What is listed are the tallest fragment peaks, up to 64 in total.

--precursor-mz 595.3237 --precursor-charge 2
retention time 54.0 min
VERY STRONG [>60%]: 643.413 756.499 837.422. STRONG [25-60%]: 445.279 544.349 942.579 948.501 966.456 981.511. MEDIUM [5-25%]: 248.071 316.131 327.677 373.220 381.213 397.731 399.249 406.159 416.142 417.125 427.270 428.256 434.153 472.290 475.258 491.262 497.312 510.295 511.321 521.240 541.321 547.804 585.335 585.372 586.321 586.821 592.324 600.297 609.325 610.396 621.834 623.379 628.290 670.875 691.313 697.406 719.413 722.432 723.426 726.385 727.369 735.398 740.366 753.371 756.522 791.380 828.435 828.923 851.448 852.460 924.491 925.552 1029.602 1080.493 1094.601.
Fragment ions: y4 (445.279) | y5 +V (544.349) | y6 +V (643.413) | y7 +L (756.499) | y8 +W (942.579) | y9 +S (1029.602) | b2 +C(+57.02)S (248.071) | b3 +W (434.153) | y4-18 (427.270) | y4-17 (428.256) | y8-17 (925.552) | b3-18 (416.142) | b5-18 (628.290) | b6-18 (727.369) | a3 (406.159) | prec-18^2 (586.321) | prec-17^2 (586.821)
Leading candidate: C(+57.02)SWLVVQAVK
Estimated confidence: 99%
Alternatives: none found
PTMs: carbamidomethylation on C1; Molecular formula: C54H88N14O14S; Mass error: +0.3 ppm; Observed mass: 1188.633 Da; Residues whose order the peaks leave open: Q7-K10

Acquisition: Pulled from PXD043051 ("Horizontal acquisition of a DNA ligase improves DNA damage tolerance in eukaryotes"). This one is from Adineta vaga. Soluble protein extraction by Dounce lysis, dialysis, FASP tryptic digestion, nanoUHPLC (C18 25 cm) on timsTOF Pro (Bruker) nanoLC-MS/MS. Sample details: material: whole animal soluble protein extract. The protease here was trypsin. Instrument for these spectra: timsTOF Pro.